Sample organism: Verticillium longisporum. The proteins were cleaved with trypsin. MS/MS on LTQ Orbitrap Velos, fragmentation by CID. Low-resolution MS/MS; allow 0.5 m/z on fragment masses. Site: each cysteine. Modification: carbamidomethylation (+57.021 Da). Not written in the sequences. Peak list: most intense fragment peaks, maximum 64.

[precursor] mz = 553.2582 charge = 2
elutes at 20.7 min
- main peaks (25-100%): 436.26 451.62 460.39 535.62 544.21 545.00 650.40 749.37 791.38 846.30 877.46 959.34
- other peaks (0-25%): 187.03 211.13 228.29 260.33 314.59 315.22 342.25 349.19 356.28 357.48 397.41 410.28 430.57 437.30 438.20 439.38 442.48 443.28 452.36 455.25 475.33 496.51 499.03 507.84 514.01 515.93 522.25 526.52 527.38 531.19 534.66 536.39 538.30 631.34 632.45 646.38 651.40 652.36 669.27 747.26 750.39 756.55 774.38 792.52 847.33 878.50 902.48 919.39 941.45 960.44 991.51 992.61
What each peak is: 260.33 = y2+, 631.34 = y5+, 791.38 = y6+, 919.39 = y7+, 460.39 = y7++, 187.03 = b2+, 315.22 = b3+, 846.30 = b7+, 959.34 = b8+, 774.38 = y6-NH3+, 902.48 = y7-NH3+, 515.93 = y8-H2O++, 941.45 = b8-H2O+, 632.45 = y5+ isotope, 792.52 = y6+ isotope, 847.33 = b7+ isotope, 960.44 = b8+ isotope
Proposed sequence: GEQCSFHLK (confidence 0.99)
Modified residues: only the fixed ones; Molecular formula: C47H72N14O15S; Theoretical neutral mass: 1104.5022 Da; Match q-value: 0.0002; Protein's organism: Verticillium longisporum; Measured neutral mass: 1104.502 Da; Stretches of unproven order: G1-E2, S5-H7